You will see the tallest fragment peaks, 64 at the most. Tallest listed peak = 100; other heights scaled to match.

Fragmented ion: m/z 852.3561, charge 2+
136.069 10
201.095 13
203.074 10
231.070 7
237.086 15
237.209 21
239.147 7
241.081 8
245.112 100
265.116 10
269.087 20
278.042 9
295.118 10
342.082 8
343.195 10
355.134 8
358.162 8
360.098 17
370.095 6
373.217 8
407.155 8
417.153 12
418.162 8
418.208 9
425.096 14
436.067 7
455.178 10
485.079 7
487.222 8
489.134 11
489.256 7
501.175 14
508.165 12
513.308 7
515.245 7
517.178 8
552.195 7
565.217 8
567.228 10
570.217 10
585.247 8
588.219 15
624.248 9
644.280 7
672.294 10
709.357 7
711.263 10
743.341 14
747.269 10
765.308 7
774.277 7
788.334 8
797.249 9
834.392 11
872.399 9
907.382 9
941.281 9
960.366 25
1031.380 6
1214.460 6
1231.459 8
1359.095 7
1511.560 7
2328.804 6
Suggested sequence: DDEEVEGWAEAVEPE
Posterior probability: 99%
Monoisotopic mass: 1702.6846 Da
Precursor error: +7.7 ppm
Backbone bonds with an ion: 7 of 14
Observed mass: 1702.698 Da
Annotated peaks: [(245.112, "y2"), (360.098, "b3"), (588.219, "b5"), (774.277, "b7"), (960.366, "b8"), (1031.380, "b9"), (1231.459, "b11"), (358.162, "int EEV")]

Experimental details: The biological source of the sample is Homo sapiens. Take into account that no protease digestion was applied to these peptides. Tandem mass spectra were obtained on TripleTOF 5600.